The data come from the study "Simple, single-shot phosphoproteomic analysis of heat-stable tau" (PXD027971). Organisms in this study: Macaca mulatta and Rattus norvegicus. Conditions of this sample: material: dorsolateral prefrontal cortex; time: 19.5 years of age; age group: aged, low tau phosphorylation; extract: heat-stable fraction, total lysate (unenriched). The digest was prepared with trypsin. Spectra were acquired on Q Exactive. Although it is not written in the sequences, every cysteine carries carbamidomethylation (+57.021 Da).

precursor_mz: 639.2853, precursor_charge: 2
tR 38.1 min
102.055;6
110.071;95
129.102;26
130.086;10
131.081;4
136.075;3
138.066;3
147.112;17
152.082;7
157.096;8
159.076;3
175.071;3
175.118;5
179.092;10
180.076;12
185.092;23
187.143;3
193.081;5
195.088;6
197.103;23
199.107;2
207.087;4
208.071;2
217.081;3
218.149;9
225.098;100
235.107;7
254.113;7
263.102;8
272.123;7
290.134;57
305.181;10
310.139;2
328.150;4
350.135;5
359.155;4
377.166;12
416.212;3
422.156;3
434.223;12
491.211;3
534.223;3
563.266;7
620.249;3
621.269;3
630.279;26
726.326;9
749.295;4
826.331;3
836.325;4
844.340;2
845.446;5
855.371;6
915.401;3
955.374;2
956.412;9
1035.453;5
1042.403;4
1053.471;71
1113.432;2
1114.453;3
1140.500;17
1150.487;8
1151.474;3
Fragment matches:
147.112,y1 +K
218.149,y2 +A
305.181,y3 +S
434.223,y4 +E
563.266,y5 +E
726.326,y6 +Y
855.371,y7 +E
956.412,y8 +T
1053.471,y9 +P
1140.500,y10 +S
225.098,b2 +HS
844.340,b7
129.102,y1-H2O
130.086,y1-NH3
416.212,y4-H2O
1035.453,y9-H2O
207.087,b2-H2O
826.331,b7-H2O
955.374,b8-H2O
1042.403,b9-H2O
197.103,a2
630.279,precursor-H2O++
131.081,int. SA-CO
157.096,int. SP-CO
159.076,int. SA
185.092,int. SP
199.107,int. PT
217.081,int. ES
310.139,int. PTE-H2O
328.150,int. PTE
422.156,int. EYE
491.211,int. PTEY
749.295,int. PTEYEE
102.055,imm E
110.071,imm H
136.075,imm Y
Plausible peptides:
* HSPTEYEESAK, 99%
Modified residues: none
Elemental formula: C54H80N14O22
Theoretical neutral mass: 1276.5572 Da
Order taken from the database: none